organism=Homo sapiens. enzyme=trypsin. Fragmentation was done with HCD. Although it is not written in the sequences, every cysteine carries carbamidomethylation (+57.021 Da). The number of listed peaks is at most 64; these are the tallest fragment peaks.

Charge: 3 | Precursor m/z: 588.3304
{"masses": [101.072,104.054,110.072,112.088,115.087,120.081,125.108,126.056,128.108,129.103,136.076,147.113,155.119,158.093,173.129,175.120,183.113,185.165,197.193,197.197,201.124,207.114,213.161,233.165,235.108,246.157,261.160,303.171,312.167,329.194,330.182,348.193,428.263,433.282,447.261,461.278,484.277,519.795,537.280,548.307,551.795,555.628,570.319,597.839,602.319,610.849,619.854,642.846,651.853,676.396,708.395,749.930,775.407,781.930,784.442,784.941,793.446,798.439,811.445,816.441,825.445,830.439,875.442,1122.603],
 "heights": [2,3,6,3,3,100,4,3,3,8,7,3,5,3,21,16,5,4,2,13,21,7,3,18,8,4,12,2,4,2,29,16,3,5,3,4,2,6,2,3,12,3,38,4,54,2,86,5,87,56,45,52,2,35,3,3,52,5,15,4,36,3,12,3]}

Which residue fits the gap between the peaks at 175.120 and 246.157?
Gap 71.037: alanine (A), residue mass 71.037.

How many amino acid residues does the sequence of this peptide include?
Its length is 16 residues.

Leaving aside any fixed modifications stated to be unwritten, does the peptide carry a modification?
Yes. What should be reported: oxidation on M14.

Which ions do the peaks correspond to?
[(175.120, "y1"), (246.157, "y2"), (875.442, "y8"), (551.795, "y10²⁺"), (602.319, "y11²⁺"), (651.853, "y12²⁺"), (708.395, "y13²⁺"), (781.930, "y14²⁺"), (825.445, "y15²⁺"), (201.124, "b2"), (348.193, "b3"), (461.278, "b4"), (158.093, "y1-NH3"), (329.194, "y3-CH4SO"), (811.445, "y8-CH4SO"), (519.795, "y10-CH4SO²⁺"), (570.319, "y11-CH4SO²⁺"), (619.854, "y12-CH4SO²⁺"), (642.846, "y12-H2O²⁺"), (676.396, "y13-CH4SO²⁺"), (749.930, "y14-CH4SO²⁺"), (793.446, "y15-CH4SO²⁺"), (816.441, "y15-H2O²⁺"), (183.113, "b2-H2O"), (330.182, "b3-H2O"), (173.129, "a2"), (433.282, "a4"), (185.165, "int. LV-CO"), (207.114, "int. SF-CO"), (213.161, "int. LV"), (233.165, "int. FL-CO"), (235.108, "int. SF"), (261.160, "int. FL"), (428.263, "int. VTAR"), (447.261, "int. SFLV"), (104.054, "imm. M"), (112.088, "imm. R-NH3"), (120.081, "imm. F")]

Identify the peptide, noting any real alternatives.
{"LSFLVTARPTAVNM(ox)AR": "secure, 99%"}